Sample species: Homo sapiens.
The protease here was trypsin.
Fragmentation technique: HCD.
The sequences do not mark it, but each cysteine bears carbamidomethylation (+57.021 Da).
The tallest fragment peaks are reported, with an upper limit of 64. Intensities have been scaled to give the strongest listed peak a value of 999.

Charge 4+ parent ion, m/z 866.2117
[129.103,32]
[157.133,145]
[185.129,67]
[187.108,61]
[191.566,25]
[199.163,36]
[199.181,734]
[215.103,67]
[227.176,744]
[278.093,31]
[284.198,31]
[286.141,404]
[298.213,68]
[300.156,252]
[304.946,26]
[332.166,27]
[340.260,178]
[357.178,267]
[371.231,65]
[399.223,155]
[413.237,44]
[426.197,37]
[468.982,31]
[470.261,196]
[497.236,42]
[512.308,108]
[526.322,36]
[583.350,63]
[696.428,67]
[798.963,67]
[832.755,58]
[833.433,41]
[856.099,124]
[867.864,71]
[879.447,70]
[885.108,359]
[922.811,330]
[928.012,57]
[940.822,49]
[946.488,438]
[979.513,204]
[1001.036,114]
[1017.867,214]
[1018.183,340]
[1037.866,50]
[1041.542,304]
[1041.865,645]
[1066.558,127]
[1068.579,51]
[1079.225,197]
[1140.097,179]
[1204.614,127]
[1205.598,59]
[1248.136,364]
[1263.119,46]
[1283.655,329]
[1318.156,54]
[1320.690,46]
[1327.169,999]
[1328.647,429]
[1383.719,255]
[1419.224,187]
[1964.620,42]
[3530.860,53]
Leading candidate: LLIADVAISASEFMFEETRNYVKQRKAFGK 90%
Formula: C157H249N41O45S | Mass error: -0.0 ppm | Share of listed intensity explained: 75% | Bonds covered: 14 of 29 | Source protein: Long-chain specific acyl-CoA dehydrogenase, mitochondrial (ACADL, P28330) | Species: Homo sapiens | Observed mass: 3460.818 Da | Order not fixed by the main ion series: F15-A27, F28-K30
Annotation:
129.103 y1-H2O
157.133 internal IA-CO
185.129 internal IA
187.108 y2-NH3
199.181 a2
215.103 internal DV
227.176 b2
284.198 internal VAI
286.141 internal ADV
298.213 internal LIA
300.156 internal IAD
340.260 b3
357.178 internal ADVA
371.231 internal VAIS
399.223 internal IADV
413.237 internal LIAD
526.322 b5
696.428 b7
856.099 y21+++
885.108 y22+++
922.811 y23+++
946.488 y24+++
979.513 y25+++
1001.036 y16++
1017.867 y26+++
1037.866 b27+++
1041.542 y27+++
1066.558 y17++
1079.225 y28+++
1140.097 y18++
1204.614 y19++
1248.136 y20++
1283.655 y21++
1318.156 y22-H2O++
1327.169 y22++
1383.719 y23++
1419.224 y24++